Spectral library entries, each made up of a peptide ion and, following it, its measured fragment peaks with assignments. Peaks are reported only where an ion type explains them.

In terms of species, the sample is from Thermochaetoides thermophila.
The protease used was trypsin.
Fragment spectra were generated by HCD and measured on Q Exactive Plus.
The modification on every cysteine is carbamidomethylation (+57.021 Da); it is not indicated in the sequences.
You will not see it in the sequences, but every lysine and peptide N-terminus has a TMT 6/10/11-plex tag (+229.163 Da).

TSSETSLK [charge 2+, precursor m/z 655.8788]
230.170 : 100 [cleaved tag]
303.222 : 20 [a1]
331.217 : 48 [b1]
376.275 : 49 [y1]
390.253 : 5 [a2]
418.249 : 16 [b2]
477.288 : 6 [a3]
489.359 : 16 [y2]
505.281 : 12 [b3]
576.391 : 23 [y3]
606.327 : 9 [a4]
634.323 : 33 [b4]
646.876 : 67 [p-H2O++]
677.438 : 36 [y4]
707.380 : 5 [a5]
735.372 : 19 [b5]
794.409 : 5 [a6]
804.390 : 7 [b6-H2O]
806.483 : 13 [y5]
822.403 : 31 [b6]
893.513 : 22 [y6]
907.496 : 9 [a7]
935.489 : 24 [b7]
980.545 : 49 [y7]
Reliability: near certain

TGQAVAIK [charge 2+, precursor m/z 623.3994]
230.170 : 100 [cleaved tag]
331.217 : 27 [b1]
376.274 : 77 [y1]
489.359 : 19 [y2]
516.296 : 24 [b3]
559.343 : 17 [a4]
560.396 : 34 [y3]
587.333 : 33 [b4]
614.394 : 22 [p-H2O++]
659.465 : 18 [y4]
686.403 : 33 [b5]
730.500 : 23 [y5]
757.439 : 44 [b6]
870.525 : 27 [b7]
915.582 : 28 [y7]
Reliability: near certain

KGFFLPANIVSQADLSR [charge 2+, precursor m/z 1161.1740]
175.119 : 36 [y1]
230.170 : 89 [cleaved tag]
262.150 : 15 [y2]
375.234 : 94 [y3]
396.222 : 9 [internal LPAN]
490.262 : 9 [y4]
559.433 : 21 [a1]
561.298 : 14 [y5]
587.428 : 71 [b1]
644.448 : 29 [b2]
667.402 : 34 [b8++]
723.945 : 25 [b9++]
763.522 : 27 [a3]
773.482 : 25 [b10++]
776.390 : 22 [y7]
791.519 : 34 [b3]
875.452 : 12 [y8]
938.587 : 71 [b4]
974.063 : 14 [b14++]
988.534 : 13 [y9]
1023.672 : 35 [a5]
1051.669 : 100 [b5]
1152.159 : 41 [p-H2O++]
1152.666 : 67 [p-NH3++]
1270.669 : 97 [y12]
1333.797 : 13 [b8]
1383.760 : 12 [y13]
1384.756 : 15 [y13 13C]
1530.820 : 10 [y14]
1531.826 : 18 [y14 13C]
1545.948 : 17 [b10]
1677.910 : 9 [y15]
1734.904 : 24 [y16]
1735.913 : 31 [y16 13C]
Reliability: near certain

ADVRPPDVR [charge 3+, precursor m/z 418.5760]
112.087 : 7 [immonium R-NH3]
158.092 : 8 [y1-NH3]
175.118 : 26 [y1]
230.170 : 17 [cleaved tag]
256.176 : 10 [y2-H2O]
257.160 : 7 [y2-NH3]
273.211 : 3 [a1]
274.186 : 100 [y2]
292.163 : 5 [y5++]
301.206 : 8 [b1]
310.138 : 7 [internal PPD]
336.204 : 8 [b4++]
384.731 : 2 [b5++]
389.213 : 2 [y3]
416.233 : 81 [b2]
486.266 : 6 [y4]
487.307 : 2 [a3]
490.770 : 30 [b7++]
515.301 : 6 [b3]
565.308 : 42 [y5-H2O]
583.318 : 26 [y5]
654.376 : 8 [b4-NH3]
Reliability: near certain